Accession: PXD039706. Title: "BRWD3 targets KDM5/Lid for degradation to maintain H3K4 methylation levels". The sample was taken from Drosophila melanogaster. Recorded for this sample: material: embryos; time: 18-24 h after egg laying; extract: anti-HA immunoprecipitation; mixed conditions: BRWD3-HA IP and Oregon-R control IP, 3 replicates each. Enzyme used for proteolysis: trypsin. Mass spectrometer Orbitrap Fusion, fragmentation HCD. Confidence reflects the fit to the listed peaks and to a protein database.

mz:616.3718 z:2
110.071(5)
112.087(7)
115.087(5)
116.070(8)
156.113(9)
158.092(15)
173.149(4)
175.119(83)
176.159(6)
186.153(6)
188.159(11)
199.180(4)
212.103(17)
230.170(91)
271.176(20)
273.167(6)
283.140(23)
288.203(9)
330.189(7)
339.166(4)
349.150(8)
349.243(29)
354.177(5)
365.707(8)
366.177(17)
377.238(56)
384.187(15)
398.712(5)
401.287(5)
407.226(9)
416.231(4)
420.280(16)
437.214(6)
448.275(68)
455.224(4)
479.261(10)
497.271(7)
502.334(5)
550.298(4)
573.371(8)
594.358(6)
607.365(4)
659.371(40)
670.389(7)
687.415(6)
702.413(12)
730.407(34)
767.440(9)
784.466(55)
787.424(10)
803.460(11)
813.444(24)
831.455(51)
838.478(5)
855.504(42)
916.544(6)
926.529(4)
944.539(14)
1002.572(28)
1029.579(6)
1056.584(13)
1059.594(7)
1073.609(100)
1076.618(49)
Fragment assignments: 175.12 y1 +R | 288.20 y2 +L | 401.29 y3 +I | 502.33 y4 +T | 573.37 y5 +A | 687.42 y6 +N | 784.47 y7 +P | 855.50 y8 +A | 377.24 b1 +(+229.16)-F | 448.28 b2 +A | 659.37 b4 +PN | 730.41 b5 +A | 831.46 b6 +T | 944.54 b7 +I | 158.09 y1-NH3 | 271.18 y2-NH3 | 670.39 y6-NH3 | 767.44 y7-NH3 | 838.48 y8-NH3 | 813.44 b6-H2O | 926.53 b7-H2O | 349.24 a1 | 420.28 a2 | 702.41 a5 | 803.46 a6 | 916.54 a7 | 607.37 parent-H2O(2+) | 212.10 int(PN) | 283.14 int(APN) | 354.18 int(APNA) | 384.19 int(PNAT) | 497.27 int(PNATI) | 112.09 imm R-NH3 | 230.17 cleaved tag
Peptide candidates: {"(+229.16)-FAPNATILR": "99%"}
Molecular formula: C54[13C]4H95N14[15N]O14
Monoisotopic mass: 1230.7287 Da
Mass error: +0.2 ppm
Matched intensity: 69%